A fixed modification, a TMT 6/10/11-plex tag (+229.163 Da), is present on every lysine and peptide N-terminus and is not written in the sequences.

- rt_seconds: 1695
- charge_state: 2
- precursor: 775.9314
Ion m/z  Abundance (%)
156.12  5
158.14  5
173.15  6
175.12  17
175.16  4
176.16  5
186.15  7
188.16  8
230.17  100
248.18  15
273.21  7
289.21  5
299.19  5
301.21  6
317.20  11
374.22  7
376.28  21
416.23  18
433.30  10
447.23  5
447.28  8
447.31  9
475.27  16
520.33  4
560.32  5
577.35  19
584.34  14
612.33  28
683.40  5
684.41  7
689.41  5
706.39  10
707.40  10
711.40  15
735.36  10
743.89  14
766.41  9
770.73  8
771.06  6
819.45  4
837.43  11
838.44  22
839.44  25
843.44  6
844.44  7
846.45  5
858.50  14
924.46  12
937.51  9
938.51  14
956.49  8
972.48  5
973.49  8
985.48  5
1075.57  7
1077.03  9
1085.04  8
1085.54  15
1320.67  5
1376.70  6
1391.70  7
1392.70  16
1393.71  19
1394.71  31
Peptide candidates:
1) SQTSVNASNGK (confidence 0.90)
PTMs: only the fixed ones
Chemical formula: C58[13C]8H113N17[15N]2O23
Theoretical neutral mass: 1549.8466 Da
Mass error: +1.1 ppm
Matched intensity: 21%
Bonds covered: 5 of 10
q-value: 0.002
Protein: Atlastin (atl, Q9VC57)
Residues: 527-537
Species: Drosophila melanogaster
Measured neutral mass: 1549.848 Da
Fragment annotation: {"230.17": "tag ion", "376.28": "y1", "317.20": "b1", "433.30": "y2", "289.21": "a1", "846.45": "b6", "819.45": "y6"}

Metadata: The sample was obtained from Drosophila melanogaster. Conditions of this sample: run type: fraction series; strain: w1118; material: thorax (skeletal muscle), male; mixed conditions: age 1 week and 8 weeks; fraction: 14. The digesting enzyme was trypsin. Acquired on Orbitrap Fusion with HCD.